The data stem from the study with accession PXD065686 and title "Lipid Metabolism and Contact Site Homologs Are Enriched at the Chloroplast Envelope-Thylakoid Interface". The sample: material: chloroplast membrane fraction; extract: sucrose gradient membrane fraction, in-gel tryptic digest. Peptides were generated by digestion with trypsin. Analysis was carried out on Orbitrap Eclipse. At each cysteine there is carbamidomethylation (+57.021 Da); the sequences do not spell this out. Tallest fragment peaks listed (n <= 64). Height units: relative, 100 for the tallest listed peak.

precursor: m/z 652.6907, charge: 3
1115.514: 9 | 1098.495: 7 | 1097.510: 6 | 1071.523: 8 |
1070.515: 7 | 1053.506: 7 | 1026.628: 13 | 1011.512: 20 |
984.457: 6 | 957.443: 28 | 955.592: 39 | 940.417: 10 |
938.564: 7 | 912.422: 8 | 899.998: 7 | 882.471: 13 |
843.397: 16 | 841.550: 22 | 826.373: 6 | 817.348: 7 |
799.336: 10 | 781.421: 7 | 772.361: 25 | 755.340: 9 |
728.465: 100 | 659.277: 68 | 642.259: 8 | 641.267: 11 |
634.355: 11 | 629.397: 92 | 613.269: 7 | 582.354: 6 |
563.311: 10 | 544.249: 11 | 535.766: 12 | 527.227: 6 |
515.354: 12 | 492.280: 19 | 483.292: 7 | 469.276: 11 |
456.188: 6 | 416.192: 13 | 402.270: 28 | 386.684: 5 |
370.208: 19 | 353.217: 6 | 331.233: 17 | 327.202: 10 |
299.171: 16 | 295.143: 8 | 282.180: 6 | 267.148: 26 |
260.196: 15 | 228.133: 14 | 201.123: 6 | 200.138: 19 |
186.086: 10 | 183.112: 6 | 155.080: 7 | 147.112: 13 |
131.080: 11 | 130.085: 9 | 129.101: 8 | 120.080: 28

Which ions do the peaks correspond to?
147.112 is y1 +K | 260.196 is y2 +I | 331.233 is y3 +A | 402.270 is y4 +A | 515.354 is y5 +I | 629.397 is y6 +N | 728.465 is y7 +V | 841.550 is y8 +L | 955.592 is y9 +N | 1026.628 is y10 +A | 817.348 is b9 | 1115.514 is b12 +LAN | 129.101 is y1-H2O | 130.085 is y1-NH3 | 938.564 is y9-NH3 | 295.143 is b4-H2O | 613.269 is b7-H2O | 799.336 is b9-H2O | 912.422 is b10-H2O | 131.080 is a2 | 228.133 is a3 | 155.080 is internal-PG | 186.086 is internal-AN | 299.171 is internal-LAN | 327.202 is internal-NLV | 370.208 is internal-NIAA | 416.192 is internal-PGFN | 544.249 is internal-PGFNGA | 120.080 is Imm-F

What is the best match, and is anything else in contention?
GTPGFNGADLANLVNIAAIK 99%
Likely co-fragmented peptide: FFETFAAPFTK, 2+, precursor 653.33. Ions: 492.280 is y4 | 634.355 is y6 | 781.421 is y7 | 882.471 is y8 | 1011.512 is y9